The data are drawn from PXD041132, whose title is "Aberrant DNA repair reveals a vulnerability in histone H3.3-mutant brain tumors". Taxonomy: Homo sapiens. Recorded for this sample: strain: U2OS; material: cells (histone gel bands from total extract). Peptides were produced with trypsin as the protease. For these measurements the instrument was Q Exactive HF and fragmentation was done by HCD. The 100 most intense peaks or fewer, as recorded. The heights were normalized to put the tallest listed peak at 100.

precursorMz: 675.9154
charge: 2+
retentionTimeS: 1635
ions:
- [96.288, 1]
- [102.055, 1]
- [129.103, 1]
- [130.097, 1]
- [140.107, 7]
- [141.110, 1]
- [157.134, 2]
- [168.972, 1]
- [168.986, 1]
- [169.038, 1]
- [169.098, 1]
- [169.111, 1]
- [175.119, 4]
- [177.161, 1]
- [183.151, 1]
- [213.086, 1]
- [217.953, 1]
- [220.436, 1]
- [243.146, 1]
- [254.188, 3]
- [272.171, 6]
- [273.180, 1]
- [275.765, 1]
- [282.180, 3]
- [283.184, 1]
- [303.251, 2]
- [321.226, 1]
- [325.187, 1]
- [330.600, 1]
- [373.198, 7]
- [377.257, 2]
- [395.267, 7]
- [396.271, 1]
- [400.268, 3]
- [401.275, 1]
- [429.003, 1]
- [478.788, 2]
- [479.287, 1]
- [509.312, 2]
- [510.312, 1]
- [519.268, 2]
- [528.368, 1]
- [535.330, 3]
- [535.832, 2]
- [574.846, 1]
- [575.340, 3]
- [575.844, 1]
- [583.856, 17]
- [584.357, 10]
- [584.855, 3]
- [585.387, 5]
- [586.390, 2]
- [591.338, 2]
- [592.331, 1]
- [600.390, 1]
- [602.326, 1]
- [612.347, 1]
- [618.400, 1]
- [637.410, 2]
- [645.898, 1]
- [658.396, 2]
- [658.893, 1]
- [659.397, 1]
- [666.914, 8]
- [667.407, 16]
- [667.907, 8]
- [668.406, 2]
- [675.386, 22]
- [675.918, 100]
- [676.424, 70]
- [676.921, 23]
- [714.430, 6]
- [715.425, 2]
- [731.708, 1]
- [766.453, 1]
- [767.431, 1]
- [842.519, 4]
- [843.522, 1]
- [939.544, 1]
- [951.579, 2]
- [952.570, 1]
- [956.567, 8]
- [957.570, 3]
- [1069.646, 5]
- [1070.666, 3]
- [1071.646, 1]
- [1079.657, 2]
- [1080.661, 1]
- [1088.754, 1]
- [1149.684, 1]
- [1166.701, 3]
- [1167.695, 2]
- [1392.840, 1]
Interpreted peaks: 175.119 = y1, 272.171 = y2, 400.268 = y3, 528.368 = y4, 585.387 = y5, 714.430 = y6, 842.519 = y7, 956.567 = y8, 478.788 = y8^2, 1069.646 = y9, 535.330 = y9^2, 1166.701 = y10, 583.856 = y10^2, 282.180 = b2, 395.267 = b3, 509.312 = b4, 637.410 = b5, 766.453 = b6, 951.579 = b8, 1079.657 = b9, 939.544 = y8-NH3, 1149.684 = y10-NH3, 574.846 = y10-H2O^2, 575.340 = y10-NH3^2, 377.257 = b3-H2O, 157.134 = a1, 254.188 = a2, 666.914 = precursor-H2O^2, 667.407 = precursor-NH3^2, 675.918 = precursor^2, 243.146 = NK internal, 325.187 = PLN internal, 102.055 = imm(E), 283.184 = b2 iso1, 396.271 = b3 iso1, 401.275 = y3 iso1, 479.287 = y8^2 iso1, 510.312 = b4 iso1, 535.832 = y9^2 iso1, 575.844 = y10-NH3^2 iso1, 584.357 = y10^2 iso1, 584.855 = y10^2 iso2, 586.390 = y5 iso1, 667.907 = precursor-NH3^2 iso1, 668.406 = precursor-NH3^2 iso2, 676.424 = precursor^2 iso1, 676.921 = precursor^2 iso2, 843.522 = y7 iso1, 957.570 = y8 iso1, 1080.661 = b9 iso1, 1167.695 = y10 iso1
What it could be:
* K[Propionyl]PLNKEGKKPR (80%)
* [Propionyl]-KPLNKEGKKPR (10%)
Source protein: Small ribosomal subunit protein eS6 (RPS6, P62753)
Organism: Homo sapiens